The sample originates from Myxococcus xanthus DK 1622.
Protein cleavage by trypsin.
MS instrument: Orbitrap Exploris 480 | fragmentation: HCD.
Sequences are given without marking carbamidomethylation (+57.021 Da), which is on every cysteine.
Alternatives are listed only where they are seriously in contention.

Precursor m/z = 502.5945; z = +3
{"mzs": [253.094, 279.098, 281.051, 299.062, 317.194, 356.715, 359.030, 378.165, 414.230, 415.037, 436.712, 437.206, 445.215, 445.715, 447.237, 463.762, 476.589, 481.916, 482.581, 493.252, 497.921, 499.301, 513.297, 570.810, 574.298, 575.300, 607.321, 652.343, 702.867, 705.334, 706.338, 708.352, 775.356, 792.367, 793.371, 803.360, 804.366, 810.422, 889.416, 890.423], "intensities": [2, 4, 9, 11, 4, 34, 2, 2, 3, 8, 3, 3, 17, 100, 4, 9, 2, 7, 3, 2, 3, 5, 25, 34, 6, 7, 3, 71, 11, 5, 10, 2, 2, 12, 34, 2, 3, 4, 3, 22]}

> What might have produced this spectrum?
TTYDVVDGRPVQR [confident, 99%]

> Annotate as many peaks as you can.
y11++: 652.343
y6++: 356.715
y10++: 570.810
y9++: 513.297
y12++: 702.867
y8++: 463.762
y4: 499.301
y7-NH3: 810.422
y7++: 414.230
YDV internal: 378.165
Probably co-isolated: IPSMQEAAR (2+, m/z 501.75): y3 317.194, y5 574.298, y6 705.334, y7 792.367, y8 889.416